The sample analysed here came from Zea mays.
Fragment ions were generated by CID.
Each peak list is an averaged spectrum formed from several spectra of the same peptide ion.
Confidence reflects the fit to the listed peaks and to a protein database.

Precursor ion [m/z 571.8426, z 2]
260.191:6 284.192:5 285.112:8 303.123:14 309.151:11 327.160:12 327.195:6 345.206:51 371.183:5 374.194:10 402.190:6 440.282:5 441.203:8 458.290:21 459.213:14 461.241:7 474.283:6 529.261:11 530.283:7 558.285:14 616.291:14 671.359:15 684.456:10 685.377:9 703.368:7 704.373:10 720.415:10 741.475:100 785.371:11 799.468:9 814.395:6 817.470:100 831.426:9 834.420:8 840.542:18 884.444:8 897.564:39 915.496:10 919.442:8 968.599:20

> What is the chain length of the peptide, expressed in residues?
Residues: 12.

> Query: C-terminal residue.
Lysine (K)

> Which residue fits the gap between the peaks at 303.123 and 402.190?
Gap 99.067: valine (V), residue mass 99.068.

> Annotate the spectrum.
int(GII) 284.192, b4-18 285.112, b4 303.123, y3-18 327.195, y3 345.206, a5 374.194, b5 402.190, y4-18 440.282, b6-18 441.203, y4 458.290, b6 459.213, y6 684.456, b8 685.377, y7 741.475, y8 840.542, y9 897.564, y10 968.599

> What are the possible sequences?
SSAGVGIILPTK, probability 99%

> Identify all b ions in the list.
b4, b5, b6 and b8.